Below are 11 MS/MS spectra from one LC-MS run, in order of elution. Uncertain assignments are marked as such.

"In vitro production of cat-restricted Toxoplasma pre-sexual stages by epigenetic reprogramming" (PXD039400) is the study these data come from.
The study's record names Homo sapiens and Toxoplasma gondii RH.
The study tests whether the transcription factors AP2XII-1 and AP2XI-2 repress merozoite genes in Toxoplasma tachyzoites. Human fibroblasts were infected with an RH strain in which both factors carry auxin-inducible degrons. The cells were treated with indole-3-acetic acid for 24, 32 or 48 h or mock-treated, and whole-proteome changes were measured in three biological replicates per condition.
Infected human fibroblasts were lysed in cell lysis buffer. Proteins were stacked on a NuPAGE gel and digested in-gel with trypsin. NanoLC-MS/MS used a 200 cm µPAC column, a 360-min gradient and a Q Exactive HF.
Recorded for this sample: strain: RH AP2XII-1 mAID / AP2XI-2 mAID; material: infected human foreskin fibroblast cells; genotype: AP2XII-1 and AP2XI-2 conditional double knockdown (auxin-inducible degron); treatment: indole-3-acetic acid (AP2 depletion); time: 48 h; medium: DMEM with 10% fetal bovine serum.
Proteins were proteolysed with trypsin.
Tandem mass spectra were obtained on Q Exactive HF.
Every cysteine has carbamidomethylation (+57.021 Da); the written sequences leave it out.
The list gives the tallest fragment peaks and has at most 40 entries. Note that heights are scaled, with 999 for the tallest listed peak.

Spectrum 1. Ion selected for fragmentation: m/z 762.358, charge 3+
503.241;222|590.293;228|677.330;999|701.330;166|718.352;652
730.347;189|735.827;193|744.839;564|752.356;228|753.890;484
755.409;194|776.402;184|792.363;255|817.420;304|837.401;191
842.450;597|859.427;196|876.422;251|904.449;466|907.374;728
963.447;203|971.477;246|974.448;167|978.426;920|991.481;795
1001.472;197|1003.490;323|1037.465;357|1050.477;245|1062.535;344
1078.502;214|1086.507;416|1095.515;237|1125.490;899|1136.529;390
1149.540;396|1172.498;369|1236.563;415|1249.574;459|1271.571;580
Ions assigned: 590.29 = y5+, 718.35 = y6+ +Q, 817.42 = y7+ +V, 904.45 = y8+ +S, 991.48 = y9+ +S, 1062.54 = y10+ +A, 1149.54 = y11+ +S, 1236.56 = y12+ +S, 701.33 = y6-NH3+, 974.45 = y9-NH3+
Proposed sequence: GDPPSLSHDAASSASSVQEQASR picked at isotope +1, probability 90%
Chemical formula: C91H146N30O39 | Protein: Uncharacterized protein (BN1205_098830, A0A125YM39) | Location: 139-161

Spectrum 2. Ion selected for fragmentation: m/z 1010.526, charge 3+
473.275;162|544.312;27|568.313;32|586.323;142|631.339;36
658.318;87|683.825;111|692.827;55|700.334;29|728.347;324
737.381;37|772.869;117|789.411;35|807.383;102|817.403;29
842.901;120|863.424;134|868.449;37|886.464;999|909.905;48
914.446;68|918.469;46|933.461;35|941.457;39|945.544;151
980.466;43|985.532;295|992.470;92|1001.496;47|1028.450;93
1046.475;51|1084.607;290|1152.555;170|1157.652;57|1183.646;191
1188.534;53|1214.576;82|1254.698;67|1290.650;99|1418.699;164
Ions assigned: 473.28 = y5+, 544.31 = y6+ +A, 631.34 = y7+ +S, 789.41 = y9+ +GT, 886.46 = y10+ +P, 985.53 = y11+ +V, 1084.61 = y12+ +V, 1183.65 = y13+ +V, 1254.70 = y14+ +A, 586.32 = b6+, 914.45 = b9+ +PAC, 1214.58 = b12+ +TQA, 868.45 = y10-H2O+, 568.31 = b6-H2O+, 737.38 = b8-NH3+
Proposed sequence: LVGSTQPACTQATSAASAAAVVVPGTSAPAASK picked at isotope +2, probability 90%
Chemical formula: C127H215N37O46S | Protein: Cyclin, N-terminal domain-containing protein (BN1205_109100, B9QP35) | Location: 642-674

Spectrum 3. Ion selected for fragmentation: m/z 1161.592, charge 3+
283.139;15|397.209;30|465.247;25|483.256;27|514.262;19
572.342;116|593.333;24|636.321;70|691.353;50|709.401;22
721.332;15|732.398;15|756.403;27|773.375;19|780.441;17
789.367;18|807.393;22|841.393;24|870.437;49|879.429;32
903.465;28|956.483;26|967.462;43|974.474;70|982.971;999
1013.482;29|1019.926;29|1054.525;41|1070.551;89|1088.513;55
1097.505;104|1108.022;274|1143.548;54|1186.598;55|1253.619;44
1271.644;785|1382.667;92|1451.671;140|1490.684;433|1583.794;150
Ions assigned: 572.34 = y6+, 709.40 = y7+ +H, 780.44 = y8+ +A, 1271.64 = y13+, 636.32 = y13++, 956.48 = y20++, 1253.62 = y13-H2O+, 1382.67 = y14-NH3+, 691.35 = y14-H2O++, 1186.60 = y24-NH3++, 483.26 = b6-H2O+, 397.21 = int. PGIE, 593.33 = int. PGIEPV
Proposed sequence: TVAGATPGIEPVYNTVN[Deamidated]GGVALQPSSGYAHPAVSAK picked at isotope +1, probability 55%

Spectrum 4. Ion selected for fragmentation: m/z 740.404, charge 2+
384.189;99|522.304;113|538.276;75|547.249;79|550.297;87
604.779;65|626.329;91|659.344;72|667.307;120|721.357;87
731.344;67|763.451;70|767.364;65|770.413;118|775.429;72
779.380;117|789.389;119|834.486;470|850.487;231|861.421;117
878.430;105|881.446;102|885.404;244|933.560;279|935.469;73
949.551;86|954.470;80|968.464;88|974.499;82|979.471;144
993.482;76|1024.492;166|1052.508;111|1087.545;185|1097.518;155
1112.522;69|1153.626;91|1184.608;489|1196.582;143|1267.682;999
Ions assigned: 522.30 = y4+, 763.45 = y6+ +QI, 834.49 = y7+ +A, 933.56 = y8+ +V, 1153.63 = y10+ +GY, 1267.68 = y12+ +GG, 384.19 = b5+, 547.25 = b6+ +Y
Proposed sequence: [Delta:H(2)C(2)]-VSGGGYVAQIYAIR, probability 85%

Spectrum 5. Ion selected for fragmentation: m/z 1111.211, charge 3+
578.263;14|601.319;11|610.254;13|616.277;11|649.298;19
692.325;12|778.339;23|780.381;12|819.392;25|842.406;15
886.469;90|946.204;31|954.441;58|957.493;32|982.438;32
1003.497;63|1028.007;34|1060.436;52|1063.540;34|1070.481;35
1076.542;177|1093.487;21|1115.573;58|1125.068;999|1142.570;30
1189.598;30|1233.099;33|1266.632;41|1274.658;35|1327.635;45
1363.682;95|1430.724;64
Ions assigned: 601.32 = y6+, 886.47 = y9+ +PST, 957.49 = y10+ +A, 1115.57 = y12+ +SA, 1430.72 = y15+ +PFA, 1028.01 = y21++, 1076.54 = y22++ +P, 1125.07 = y23++ +P, 578.26 = b5-H2O+, 649.30 = b6-H2O+, 778.34 = b7-H2O+
Proposed sequence: SVDFFAEASQPPPAADRNPFASAAPSTASQAPK picked at isotope +1, probability 80%; alternatively SVDFFAEASQ[Deamidated]PPPAADRNPFASAAPSTASQAPK, probability 10%
Deamidation and a 13C precursor both add about 1 Da.
Protein: ENTH domain-containing protein (BN1205_031680, B9QND0) | Location: 434-466

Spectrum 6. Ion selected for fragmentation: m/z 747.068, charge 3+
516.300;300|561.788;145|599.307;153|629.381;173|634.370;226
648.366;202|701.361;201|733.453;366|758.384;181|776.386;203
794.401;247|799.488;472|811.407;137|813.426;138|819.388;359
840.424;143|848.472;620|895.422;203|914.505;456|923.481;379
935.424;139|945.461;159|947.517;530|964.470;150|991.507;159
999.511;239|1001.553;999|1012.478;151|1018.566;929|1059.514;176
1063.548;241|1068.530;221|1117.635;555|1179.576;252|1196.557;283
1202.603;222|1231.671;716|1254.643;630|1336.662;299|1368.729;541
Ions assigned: 634.37 = y5+, 848.47 = y7+ +DV, 947.52 = y8+ +V, 1018.57 = y9+ +A, 1117.64 = y10+ +V, 1231.67 = y11+ +N, 1368.73 = y12+ +H, 999.51 = y18++, 1063.55 = y20++ +GA, 561.79 = b11++, 1001.55 = y9-NH3+, 840.42 = y15-NH3++, 794.40 = b16-H2O++
Proposed sequence: IGASTLEAQHNVAVDVALQFR, probability 90%
Chemical formula: C98H159N29O31 | Protein: D-3-phosphoglycerate dehydrogenase (BN1205_091750, B9PNE7) | Location: 298-318 | Specificity: one end was not made by the enzyme

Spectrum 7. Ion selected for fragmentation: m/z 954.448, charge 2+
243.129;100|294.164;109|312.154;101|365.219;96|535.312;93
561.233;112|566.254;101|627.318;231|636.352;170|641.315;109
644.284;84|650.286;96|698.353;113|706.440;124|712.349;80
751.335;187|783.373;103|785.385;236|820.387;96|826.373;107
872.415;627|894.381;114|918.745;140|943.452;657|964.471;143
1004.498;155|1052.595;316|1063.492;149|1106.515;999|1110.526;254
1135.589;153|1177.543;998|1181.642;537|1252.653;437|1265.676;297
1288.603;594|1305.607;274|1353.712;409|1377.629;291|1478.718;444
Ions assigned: 365.22 = y3+ +AFK, 627.32 = y5+ +FD, 698.35 = y6+ +A, 785.39 = y7+ +S, 872.42 = y8+ +S, 943.45 = y9+ +A, 1106.52 = y10+ +Y, 1177.54 = y11+ +A, 1305.61 = y12+ +Q, 1288.60 = y12-NH3+, 783.37 = b9-H2O+
Proposed sequence: GDIGSTAQAYASSAFDAFK picked at isotope +1, probability 99%
Chemical formula: C84H123N21O30 | Protein: Orotidine 5'-phosphate decarboxylase (BN1205_074560, B6KBH9) | Location: 116-134

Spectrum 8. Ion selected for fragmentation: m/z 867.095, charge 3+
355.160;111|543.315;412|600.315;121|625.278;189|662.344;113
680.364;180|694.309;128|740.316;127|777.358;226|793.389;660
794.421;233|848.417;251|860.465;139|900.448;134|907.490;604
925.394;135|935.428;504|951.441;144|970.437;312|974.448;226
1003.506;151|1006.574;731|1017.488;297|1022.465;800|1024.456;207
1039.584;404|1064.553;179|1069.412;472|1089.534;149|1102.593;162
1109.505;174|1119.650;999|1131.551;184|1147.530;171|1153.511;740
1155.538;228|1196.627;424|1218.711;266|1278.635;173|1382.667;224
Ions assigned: 662.34 = y6+, 777.36 = y7+ +D, 935.43 = y9+ +SA, 1022.47 = y10+ +S, 1153.51 = y11+ +M, 793.39 = b7+, 1147.53 = b10+ +PEQ, 625.28 = y12-NH3++, 355.16 = int. PEQ
Proposed sequence: VLCGVYTPEQLAIMSSADLASDEK picked at isotope +2, probability 90%
Chemical formula: C111H181N27O40S2 | Protein: Transcription elongation factor A TFIIS (BN1205_014110, A0A0F7USK4) | Location: 322-345

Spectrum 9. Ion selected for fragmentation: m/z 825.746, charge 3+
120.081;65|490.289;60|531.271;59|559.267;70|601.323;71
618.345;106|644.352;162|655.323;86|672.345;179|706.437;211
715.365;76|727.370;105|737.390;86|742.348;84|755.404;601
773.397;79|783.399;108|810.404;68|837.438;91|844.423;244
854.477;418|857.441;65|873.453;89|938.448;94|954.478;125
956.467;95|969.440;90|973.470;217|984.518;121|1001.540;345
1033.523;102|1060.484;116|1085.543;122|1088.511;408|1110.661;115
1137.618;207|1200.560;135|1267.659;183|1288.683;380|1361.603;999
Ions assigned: none made
Proposed sequence: unidentified

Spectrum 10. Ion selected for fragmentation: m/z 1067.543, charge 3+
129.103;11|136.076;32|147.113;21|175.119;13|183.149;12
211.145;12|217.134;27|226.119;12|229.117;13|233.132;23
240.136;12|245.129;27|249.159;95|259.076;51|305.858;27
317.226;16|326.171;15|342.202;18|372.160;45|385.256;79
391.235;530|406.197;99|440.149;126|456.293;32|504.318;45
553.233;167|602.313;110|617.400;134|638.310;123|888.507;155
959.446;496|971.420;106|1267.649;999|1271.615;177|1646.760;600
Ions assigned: 147.11 = y1+ +K, 391.24 = y3+ +PF, 504.32 = y4+ +L, 617.40 = y5+ +L, 888.51 = y8+ +VGD, 1267.65 = y23++, 406.20 = b3+ +LYE, 553.23 = b4+ +M[Oxidation], 129.10 = y1-H2O+, 249.16 = a2+, 183.15 = int. LP-CO, 211.15 = int. LP, 217.13 = int. PF-CO, 229.12 = int. DL, 245.13 = int. PF, 342.20 = int. DLL, 440.15 = int. YEM[Oxidation], 136.08 = Y immonium
Proposed sequence: LYEM[Oxidation]LPSFNASAVRPEDLFDVGDLLPFK picked at isotope +1, probability 90%
Chemical formula: C148H223N33O44S | Protein: Uncharacterized protein (BN1205_057550, V4YPS5) | Location: 1497-1524

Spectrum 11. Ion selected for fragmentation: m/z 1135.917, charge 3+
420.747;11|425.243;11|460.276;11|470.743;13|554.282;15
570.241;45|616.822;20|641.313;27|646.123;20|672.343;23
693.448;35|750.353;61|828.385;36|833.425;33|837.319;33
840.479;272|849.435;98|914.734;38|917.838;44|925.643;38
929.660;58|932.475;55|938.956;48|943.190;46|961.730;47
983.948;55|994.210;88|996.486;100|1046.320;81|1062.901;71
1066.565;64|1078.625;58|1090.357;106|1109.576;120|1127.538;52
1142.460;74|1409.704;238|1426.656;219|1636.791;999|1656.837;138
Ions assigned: 750.35 = y6+, 849.44 = y7+ +V, 996.49 = y8+ +F, 1109.58 = y9+ +L, 1426.66 = y12+ +SDD, 1636.79 = y14+ +PL, 693.45 = b6+, 840.48 = b7+ +M[Oxidation], 420.75 = b7++, 1066.57 = b9+ +PE, 1409.70 = b12+ +IDD, 570.24 = int. PEIDD, 641.31 = int. PLSDDL
Proposed sequence: RPQVLVM[Oxidation]PEIDDVFLPLSDDLFVNFAENR picked at isotope +1, probability 90%
Chemical formula: C154H238N38O47S | Protein: Putative transport protein Sec24 (BN1205_027670, B9PS36) | Location: 381-409